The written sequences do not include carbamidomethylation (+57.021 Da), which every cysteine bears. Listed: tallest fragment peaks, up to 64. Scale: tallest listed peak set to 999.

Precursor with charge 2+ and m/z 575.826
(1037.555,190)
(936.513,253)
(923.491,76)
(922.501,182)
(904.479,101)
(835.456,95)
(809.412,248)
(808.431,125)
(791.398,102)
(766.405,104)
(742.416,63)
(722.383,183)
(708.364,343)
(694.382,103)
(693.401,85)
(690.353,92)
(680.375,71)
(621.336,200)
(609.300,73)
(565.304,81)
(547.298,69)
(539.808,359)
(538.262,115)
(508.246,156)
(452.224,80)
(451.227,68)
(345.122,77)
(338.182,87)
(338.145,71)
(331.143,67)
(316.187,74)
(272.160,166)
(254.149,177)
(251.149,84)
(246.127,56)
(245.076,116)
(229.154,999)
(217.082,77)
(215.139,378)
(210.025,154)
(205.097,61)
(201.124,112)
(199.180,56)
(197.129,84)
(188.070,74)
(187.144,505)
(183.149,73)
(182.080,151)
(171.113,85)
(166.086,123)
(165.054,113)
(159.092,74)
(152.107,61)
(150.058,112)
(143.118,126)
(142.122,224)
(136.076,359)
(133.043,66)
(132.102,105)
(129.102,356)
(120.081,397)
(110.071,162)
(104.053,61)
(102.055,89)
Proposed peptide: ITGLAEHLSPL, 99%
Modified residues: none | Elemental formula: C52H87N13O16 | Monoisotopic mass: 1149.6394 Da | Bonds covered: 8 of 10 | From protein: Lysosomal alpha-glucosidase (GAA, P10253) | Position in protein: 257-267 | Order not shown by the fragments: A5-H7
Annotated peaks:
(1037.555,190) "y10"
(936.513,253) "y9"
(923.491,76) "?"
(922.501,182) "b9"
(904.479,101) "b9-H2O"
(835.456,95) "b8"
(809.412,248) "?"
(808.431,125) "?"
(791.398,102) "?"
(766.405,104) "y7"
(742.416,63) "?"
(722.383,183) "b7"
(708.364,343) "?"
(694.382,103) "a7"
(693.401,85) "?"
(690.353,92) "?"
(680.375,71) "?"
(621.336,200) "?"
(609.300,73) "?"
(565.304,81) "?"
(547.298,69) "?"
(539.808,359) "?"
(538.262,115) "?"
(508.246,156) "?"
(452.224,80) "?"
(451.227,68) "int(LAEH)"
(345.122,77) "?"
(338.182,87) "int(HLS)"
(338.145,71) "int(AEH)"
(331.143,67) "?"
(316.187,74) "y3"
(272.160,166) "b3"
(254.149,177) "b3-H2O"
(251.149,84) "?"
(246.127,56) "?"
(245.076,116) "?"
(229.154,999) "y2"
(217.082,77) "?"
(215.139,378) "b2"
(210.025,154) "?"
(205.097,61) "?"
(201.124,112) "?"
(199.180,56) "?"
(197.129,84) "b2-H2O"
(188.070,74) "?"
(187.144,505) "a2"
(183.149,73) "?"
(182.080,151) "?"
(171.113,85) "?"
(166.086,123) "?"
(165.054,113) "?"
(159.092,74) "?"
(152.107,61) "?"
(150.058,112) "?"
(143.118,126) "?"
(142.122,224) "?"
(136.076,359) "?"
(133.043,66) "?"
(132.102,105) "y1"
(129.102,356) "?"
(120.081,397) "?"
(110.071,162) "imm H"
(104.053,61) "?"
(102.055,89) "imm E"

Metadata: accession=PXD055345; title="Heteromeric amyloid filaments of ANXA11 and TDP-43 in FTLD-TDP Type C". Sampled organism(s): Homo sapiens. Sample conditions: material: prefrontal cortex, sarkosyl-insoluble filament extract; clinical group: FTLD-TDP type C; extract: sarkosyl-insoluble, chymotrypsin digest; fraction: 4. Proteins were cut into peptides with chymotrypsin. Precursors were fragmented using HCD; instrument: Q Exactive Plus.